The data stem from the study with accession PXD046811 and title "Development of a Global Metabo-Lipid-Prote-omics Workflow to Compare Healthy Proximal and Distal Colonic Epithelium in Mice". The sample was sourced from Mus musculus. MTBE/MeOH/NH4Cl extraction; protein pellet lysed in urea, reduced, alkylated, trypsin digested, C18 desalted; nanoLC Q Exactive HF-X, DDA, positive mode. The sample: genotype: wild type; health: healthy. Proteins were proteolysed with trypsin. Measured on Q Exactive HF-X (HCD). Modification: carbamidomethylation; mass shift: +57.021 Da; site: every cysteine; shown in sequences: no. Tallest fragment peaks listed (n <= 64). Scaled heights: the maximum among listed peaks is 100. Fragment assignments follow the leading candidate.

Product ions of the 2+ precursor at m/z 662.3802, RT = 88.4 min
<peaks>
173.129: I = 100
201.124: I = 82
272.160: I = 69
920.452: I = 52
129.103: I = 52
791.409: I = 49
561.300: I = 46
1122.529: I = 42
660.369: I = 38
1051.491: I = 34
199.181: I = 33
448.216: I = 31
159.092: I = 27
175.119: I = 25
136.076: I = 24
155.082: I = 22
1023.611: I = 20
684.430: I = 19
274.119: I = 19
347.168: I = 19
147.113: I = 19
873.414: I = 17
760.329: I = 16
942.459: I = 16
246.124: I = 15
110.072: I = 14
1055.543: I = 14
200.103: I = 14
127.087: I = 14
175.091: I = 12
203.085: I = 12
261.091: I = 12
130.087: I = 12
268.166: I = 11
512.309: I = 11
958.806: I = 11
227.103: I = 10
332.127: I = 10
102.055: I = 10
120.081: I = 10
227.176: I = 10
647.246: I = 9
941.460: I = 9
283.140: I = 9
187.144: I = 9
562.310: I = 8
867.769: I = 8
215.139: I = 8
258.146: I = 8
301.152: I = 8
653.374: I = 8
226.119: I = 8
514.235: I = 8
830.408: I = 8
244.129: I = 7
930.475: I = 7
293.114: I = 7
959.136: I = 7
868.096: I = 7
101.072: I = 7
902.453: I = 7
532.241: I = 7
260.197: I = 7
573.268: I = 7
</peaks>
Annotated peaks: {"y1": 147.113, "y2": 260.197, "y6": 684.430, "y9": 1023.611, "y9++": 512.309, "b2": 200.103, "b3": 301.152, "y1-H2O": 129.103, "y1-NH3": 130.087, "b3-H2O": 283.140, "a1": 101.072, "p-H2O++": 653.374, "imm(E)": 102.055}
Peptide: QATPEIPDIVLK
Chance of being right: 90%
Modified residues: none | Elemental formula: C60H102N14O19 | Mass error: +1.0 ppm | Explained intensity: 15% | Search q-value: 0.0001 | Protein: Transport and Golgi organization protein 1 homolog (Mia3, Q8BI84) | Protein's organism: Mus musculus | Neutral mass: 1322.746 Da